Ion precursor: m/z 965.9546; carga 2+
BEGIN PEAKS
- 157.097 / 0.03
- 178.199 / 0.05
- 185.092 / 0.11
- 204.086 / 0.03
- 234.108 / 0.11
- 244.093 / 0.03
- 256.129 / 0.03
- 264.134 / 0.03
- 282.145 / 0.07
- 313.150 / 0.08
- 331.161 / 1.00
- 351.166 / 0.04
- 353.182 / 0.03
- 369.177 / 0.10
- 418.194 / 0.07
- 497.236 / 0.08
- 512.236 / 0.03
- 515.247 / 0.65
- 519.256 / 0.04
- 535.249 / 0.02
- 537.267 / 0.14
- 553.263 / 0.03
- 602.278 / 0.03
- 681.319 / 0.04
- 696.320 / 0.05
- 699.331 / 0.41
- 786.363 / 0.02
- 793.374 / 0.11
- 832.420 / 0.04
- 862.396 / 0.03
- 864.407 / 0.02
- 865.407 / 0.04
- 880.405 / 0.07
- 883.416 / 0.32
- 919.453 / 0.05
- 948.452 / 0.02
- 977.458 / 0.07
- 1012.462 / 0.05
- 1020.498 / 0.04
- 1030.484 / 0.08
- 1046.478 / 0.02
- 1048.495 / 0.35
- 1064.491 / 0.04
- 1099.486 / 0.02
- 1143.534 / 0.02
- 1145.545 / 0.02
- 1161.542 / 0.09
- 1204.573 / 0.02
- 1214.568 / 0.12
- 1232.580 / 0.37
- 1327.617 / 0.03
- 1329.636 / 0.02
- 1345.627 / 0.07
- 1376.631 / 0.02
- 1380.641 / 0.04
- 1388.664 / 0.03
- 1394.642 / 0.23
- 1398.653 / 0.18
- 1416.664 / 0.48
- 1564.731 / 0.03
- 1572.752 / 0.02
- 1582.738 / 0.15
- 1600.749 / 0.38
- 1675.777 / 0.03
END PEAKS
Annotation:
  234.11 y2 +SQ
  331.16 y3 +P
  418.19 y4 +S
  515.25 y5 +P
  602.28 y6 +S
  699.33 y7 +P
  786.36 y8 +S
  883.42 y9 +P
  1012.46 y10 +E
  1099.49 y11 +S
  1394.64 y14 +PPT
  1675.78 y17 +PPS
  185.09 b2 +SP
  256.13 b3 +A
  353.18 b4 +P
  537.27 b6 +PS
  832.42 b9 +PPT
  919.45 b10 +S
  1048.50 b11 +E
  1145.55 b12 +P
  1232.58 b13 +S
  1329.64 b14 +P
  1416.66 b15 +S
  1600.75 b17 +PS
  313.15 y3-18
  497.24 y5-18
  681.32 y7-18
  865.41 y9-18
  1376.63 y14-18
  519.26 b6-18
  1030.48 b11-18
  1214.57 b13-18
  1398.65 b15-18
  1582.74 b17-18
  157.10 a2
  1020.50 a11
  1388.66 a15
  1572.75 a17
  264.13 PPS-18 internal
  282.15 PPS internal
  369.18 PSPS internal
  512.24 PPTSE internal
  553.26 PSPSPS internal
Sequence: SPAPPSPPTSEPSPSPSPSQ
Certainty: 0.99
Alternatives: none in contention
Modified residues: none
Molecular formula: C83H127N21O32
Precursor error: -0.5 ppm
Bond coverage: 14 of 19
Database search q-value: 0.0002
From protein: Uncharacterized protein (LOC112278943, A0A2K1L338)

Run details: Sample origin: Physcomitrium patens. Endogenous peptide extraction as described previously; LC-MS/MS on a Q Exactive HF. Recorded for this sample: material: gametophore; extract: endogenous peptides. Protease: none. Fragmentation: HCD; instrument: Q Exactive HF.